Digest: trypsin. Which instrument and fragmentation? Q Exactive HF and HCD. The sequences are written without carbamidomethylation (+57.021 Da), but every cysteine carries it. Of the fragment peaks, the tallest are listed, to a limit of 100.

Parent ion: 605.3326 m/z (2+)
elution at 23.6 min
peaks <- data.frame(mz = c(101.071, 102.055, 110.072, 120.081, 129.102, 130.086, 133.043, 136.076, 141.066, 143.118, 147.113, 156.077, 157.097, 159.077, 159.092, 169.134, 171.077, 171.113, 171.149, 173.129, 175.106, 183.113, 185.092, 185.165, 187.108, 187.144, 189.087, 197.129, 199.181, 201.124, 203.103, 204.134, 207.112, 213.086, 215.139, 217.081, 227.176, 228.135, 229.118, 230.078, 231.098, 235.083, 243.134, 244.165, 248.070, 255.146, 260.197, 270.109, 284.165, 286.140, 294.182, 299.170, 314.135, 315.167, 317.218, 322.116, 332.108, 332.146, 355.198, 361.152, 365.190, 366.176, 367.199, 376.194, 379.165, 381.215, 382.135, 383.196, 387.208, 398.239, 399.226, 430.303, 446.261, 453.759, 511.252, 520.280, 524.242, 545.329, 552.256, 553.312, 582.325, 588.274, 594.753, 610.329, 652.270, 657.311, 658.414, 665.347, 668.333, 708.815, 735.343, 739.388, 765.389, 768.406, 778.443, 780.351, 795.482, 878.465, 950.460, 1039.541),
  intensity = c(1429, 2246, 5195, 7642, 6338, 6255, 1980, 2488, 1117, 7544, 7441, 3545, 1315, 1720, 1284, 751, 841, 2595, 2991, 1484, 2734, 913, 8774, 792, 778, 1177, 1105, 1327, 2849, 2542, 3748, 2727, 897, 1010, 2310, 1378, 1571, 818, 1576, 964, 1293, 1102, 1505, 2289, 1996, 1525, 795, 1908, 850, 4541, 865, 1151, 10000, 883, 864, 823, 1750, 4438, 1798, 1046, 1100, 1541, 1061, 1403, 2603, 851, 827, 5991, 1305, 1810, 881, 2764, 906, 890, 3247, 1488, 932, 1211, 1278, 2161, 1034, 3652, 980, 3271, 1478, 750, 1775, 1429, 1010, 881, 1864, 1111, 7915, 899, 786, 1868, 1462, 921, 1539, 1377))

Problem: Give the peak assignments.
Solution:
y1: 147.113
y2: 260.197
y3: 317.218
y4: 430.303
y5: 545.329
y6: 658.414
y7++: 398.239
y9: 1039.541
y9++: 520.280
b2: 171.113
b3: 286.140
b7: 780.351
b9: 950.460
y1-H2O: 129.102
y1-NH3: 130.086
y7-NH3: 778.443
y8-H2O++: 453.759
a2: 143.118
internal HID: 366.176
internal DEH: 382.135
internal IDLG: 399.226
immonium E: 102.055
immonium H: 110.072

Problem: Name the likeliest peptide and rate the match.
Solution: GIDEHIDLGIK
Assignment confidence: high

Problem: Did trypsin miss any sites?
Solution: Count: 0.

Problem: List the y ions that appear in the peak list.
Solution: y1, y2, y3, y4, y5, y6, y7 and y9.

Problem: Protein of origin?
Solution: Large ribosomal subunit protein uL5A (RPL11A, P0C0W9), residues 105 to 115; the same sequence is also encoded elsewhere (other genes: 1).